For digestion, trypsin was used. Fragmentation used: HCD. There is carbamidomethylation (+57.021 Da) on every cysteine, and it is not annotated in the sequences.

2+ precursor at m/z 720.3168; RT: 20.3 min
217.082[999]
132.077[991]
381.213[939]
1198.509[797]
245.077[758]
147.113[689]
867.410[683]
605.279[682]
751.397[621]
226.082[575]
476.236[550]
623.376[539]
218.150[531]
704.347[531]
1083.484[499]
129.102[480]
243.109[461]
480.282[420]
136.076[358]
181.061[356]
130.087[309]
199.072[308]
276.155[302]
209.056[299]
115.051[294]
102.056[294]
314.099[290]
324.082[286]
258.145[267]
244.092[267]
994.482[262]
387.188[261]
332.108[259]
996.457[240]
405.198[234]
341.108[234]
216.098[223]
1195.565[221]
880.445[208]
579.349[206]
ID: DESNNEGDVVYAK
Confidence: 99%
Modified residues: none
Molecular formula: C59H90N16O26
Calculated monoisotopic mass: 1438.6212 Da
Matched intensity: 44%
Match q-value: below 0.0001
Neutral mass: 1438.619 Da
Order taken from the database: D1-E2, G7-D8
Annotation: {"102.056": "E immonium", "129.102": "y1-H2O", "130.087": "y1-NH3", "136.076": "Y immonium", "147.113": "y1", "217.082": "a2", "218.150": "y2", "245.077": "b2", "314.099": "b3-H2O", "332.108": "b3", "381.213": "y3", "480.282": "y4", "579.349": "y5", "751.397": "y7", "880.445": "y8", "994.482": "y9", "1195.565": "y11"}
Probably co-isolated: NQDSEYVEAEEK [z=2] - b2 243.109, y2 276.155, y3 405.198, y4 476.236, y5 605.279, y6 704.347, y7 867.410, y8 996.457, y9 1083.484, y10 1198.509